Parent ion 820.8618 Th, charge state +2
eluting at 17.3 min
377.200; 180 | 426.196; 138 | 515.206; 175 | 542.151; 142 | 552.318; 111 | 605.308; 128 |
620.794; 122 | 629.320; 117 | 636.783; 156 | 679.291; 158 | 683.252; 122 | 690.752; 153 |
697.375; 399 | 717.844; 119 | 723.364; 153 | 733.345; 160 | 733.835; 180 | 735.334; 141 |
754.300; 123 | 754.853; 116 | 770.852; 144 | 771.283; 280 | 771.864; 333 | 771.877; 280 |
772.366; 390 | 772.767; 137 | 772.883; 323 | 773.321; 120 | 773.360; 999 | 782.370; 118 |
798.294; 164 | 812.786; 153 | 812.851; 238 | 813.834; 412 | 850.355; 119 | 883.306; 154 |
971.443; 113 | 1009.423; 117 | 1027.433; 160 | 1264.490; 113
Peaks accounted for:
ion	m/z
p-H3PO4 2+ isotope	772.366
p-H3PO4 2+	771.864
y3	377.200
b5	515.206
y8	1027.433
y8-H2O	1009.423
b11	1264.490
Ranking:
- GDIDNVKS[+79.9663]PEETEK	60%
Measured neutral mass: 1639.709 Da

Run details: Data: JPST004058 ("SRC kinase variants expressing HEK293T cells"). Source species: Homo sapiens. The sample: strain: HEK293T; material: cell lysate; extract: TiO2 phosphopeptide enrichment. Protein digestion was performed with trypsin.